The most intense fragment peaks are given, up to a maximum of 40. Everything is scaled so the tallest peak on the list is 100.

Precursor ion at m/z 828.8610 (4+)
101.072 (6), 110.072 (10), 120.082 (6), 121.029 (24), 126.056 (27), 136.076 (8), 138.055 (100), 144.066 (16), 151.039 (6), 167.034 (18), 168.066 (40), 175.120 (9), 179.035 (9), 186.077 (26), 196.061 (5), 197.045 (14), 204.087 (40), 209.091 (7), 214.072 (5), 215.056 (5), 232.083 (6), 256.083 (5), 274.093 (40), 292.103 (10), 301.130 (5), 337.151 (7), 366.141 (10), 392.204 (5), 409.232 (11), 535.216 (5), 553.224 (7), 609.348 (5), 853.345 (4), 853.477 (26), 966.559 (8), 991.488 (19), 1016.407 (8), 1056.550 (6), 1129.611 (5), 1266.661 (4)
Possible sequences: no confident match

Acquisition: The material is from Homo sapiens. Peptides were produced with trypsin as the protease. Mass spectrometer Q Exactive, fragmentation HCD.